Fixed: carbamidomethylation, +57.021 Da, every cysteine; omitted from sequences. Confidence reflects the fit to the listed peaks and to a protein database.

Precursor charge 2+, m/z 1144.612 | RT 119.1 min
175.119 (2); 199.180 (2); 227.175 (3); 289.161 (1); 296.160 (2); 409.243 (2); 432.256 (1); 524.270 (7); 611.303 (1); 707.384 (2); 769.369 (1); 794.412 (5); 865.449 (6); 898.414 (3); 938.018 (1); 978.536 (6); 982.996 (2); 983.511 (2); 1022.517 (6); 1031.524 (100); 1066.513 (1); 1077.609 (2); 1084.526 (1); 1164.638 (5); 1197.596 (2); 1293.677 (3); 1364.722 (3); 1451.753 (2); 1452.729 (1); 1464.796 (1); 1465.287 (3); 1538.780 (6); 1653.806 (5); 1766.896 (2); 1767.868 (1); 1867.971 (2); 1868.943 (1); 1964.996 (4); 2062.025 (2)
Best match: ILPPTLDSSAESVLASFQSGLR
Posterior probability: 99%
Theoretical neutral mass: 2287.2060 Da; Share of listed intensity explained: 90%; Bond coverage: 16 of 21; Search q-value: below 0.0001; Neutral mass: 2287.209 Da
Peak annotations:
175.119 (2) = y1; 199.180 (2) = a2; 227.175 (3) = b2; 289.161 (1) = ?; 296.160 (2) = internal-PPT; 409.243 (2) = internal-LPPT; 432.256 (1) = y4; 524.270 (7) = internal-PPTLD; 611.303 (1) = internal-PPTLDS; 707.384 (2) = y6; 769.369 (1) = ?; 794.412 (5) = y7; 865.449 (6) = y8; 898.414 (3) = ?; 938.018 (1) = ?; 978.536 (6) = y9; 982.996 (2) = y19 2+; 983.511 (2) = ?; 1022.517 (6) = y20-H2O 2+; 1031.524 (100) = y20 2+; 1066.513 (1) = ?; 1077.609 (2) = y10; 1084.526 (1) = ?; 1164.638 (5) = y11; 1197.596 (2) = ?; 1293.677 (3) = y12; 1364.722 (3) = y13; 1451.753 (2) = y14; 1452.729 (1) = ?; 1464.796 (1) = ?; 1465.287 (3) = ?; 1538.780 (6) = y15; 1653.806 (5) = y16; 1766.896 (2) = y17; 1767.868 (1) = ?; 1867.971 (2) = ?; 1868.943 (1) = ?; 1964.996 (4) = y19; 2062.025 (2) = y20

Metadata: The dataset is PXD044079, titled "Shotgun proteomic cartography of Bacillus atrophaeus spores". Organism: Bacillus atrophaeus ATCC 9372. Recorded for this sample: strain: ATCC 9372; material: spores; extract: SDS-PAGE single band, trypsin digest. Enzyme: trypsin. Instrument used: Q Exactive HF.